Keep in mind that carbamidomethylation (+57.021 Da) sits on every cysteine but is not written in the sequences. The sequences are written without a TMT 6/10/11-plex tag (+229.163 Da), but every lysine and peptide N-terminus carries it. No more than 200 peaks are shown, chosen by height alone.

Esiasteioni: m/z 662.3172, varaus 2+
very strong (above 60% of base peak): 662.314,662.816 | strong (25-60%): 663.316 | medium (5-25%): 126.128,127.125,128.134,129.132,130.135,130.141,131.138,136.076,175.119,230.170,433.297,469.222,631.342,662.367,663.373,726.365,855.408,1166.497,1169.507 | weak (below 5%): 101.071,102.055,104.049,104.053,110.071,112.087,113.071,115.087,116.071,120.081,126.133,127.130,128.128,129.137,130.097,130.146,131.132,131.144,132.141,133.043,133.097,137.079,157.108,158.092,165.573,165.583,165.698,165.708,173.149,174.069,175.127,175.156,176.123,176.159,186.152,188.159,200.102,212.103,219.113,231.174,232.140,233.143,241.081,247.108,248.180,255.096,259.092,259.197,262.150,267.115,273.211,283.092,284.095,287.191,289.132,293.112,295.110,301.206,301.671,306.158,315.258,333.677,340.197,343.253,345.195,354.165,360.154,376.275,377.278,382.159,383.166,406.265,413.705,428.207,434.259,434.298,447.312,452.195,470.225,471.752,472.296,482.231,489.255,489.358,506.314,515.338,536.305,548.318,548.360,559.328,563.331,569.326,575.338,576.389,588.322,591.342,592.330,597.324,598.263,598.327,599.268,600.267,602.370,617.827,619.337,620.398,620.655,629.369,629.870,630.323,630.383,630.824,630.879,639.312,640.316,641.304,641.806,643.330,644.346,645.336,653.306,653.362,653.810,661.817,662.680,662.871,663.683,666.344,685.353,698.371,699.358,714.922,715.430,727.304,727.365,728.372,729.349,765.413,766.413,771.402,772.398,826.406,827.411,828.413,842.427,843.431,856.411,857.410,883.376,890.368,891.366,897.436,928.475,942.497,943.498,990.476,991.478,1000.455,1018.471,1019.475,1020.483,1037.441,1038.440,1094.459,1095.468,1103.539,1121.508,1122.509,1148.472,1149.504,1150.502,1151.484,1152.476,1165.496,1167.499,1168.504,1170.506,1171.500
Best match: GFYEEYMR, probability 0.99
Modifications: only the fixed ones
Precursor mass error: +2.3 ppm
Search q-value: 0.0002
Peak assignments: 102.055 immonium E, 104.053 immonium M, 112.087 immonium R-NH3, 120.081 immonium F, 126.128 tag reporter, 126.133 tag reporter, 127.125 tag reporter, 127.130 tag reporter, 128.128 tag reporter, 128.134 tag reporter, 129.132 tag reporter, 129.137 tag reporter, 130.135 tag reporter, 130.141 tag reporter, 130.146 tag reporter, 131.132 tag reporter, 131.138 tag reporter, 131.144 tag reporter, 132.141 tag reporter 13C, 136.076 immonium Y, 137.079 immonium Y 13C, 157.108 y1-H2O, 158.092 y1-NH3, 175.119 y1, 176.123 y1 13C, 230.170 intact tag, 231.174 intact tag 13C, 241.081 internal-EE-H2O, 259.092 internal-EE, 259.197 a1, 267.115 internal-YM-CO, 287.191 b1, 289.132 y2-NH3, 293.112 internal-YE, 295.110 internal-YM, 306.158 y2, 406.265 a2, 434.259 b2, 452.195 y3-NH3, 469.222 y3, 470.225 y3 13C, 569.326 a3, 597.324 b3, 598.263 y4, 598.327 b3 13C, 599.268 y4 13C, 600.267 y4 13C2, 653.306 parent-H2O^2, 653.810 parent-H2O^2 13C, 662.314 parent^2, 662.816 parent^2 13C, 663.316 parent^2 13C2, 698.371 a4, 726.365 b4, 727.304 y5, 727.365 b4 13C, 728.372 b4 13C2, 827.411 a5, 828.413 a5 13C, 855.408 b5, 856.411 b5 13C, 857.410 b5 13C2, 890.368 y6, 891.366 y6 13C, 990.476 a6, 991.478 a6 13C, 1000.455 b6-H2O, 1018.471 b6, 1019.475 b6 13C, 1020.483 b6 13C2, 1037.441 y7, 1038.440 y7 13C, 1149.504 b7, 1150.502 b7 13C

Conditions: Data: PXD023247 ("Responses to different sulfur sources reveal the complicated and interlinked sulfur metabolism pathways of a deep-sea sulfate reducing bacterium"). The sample material stems from Oceanidesulfovibrio marinus. Sample conditions: run type: fraction series; strain: CS1; material: cells. The peptides result from digestion with trypsin. Fragment spectra were generated by HCD and measured on Q Exactive Plus.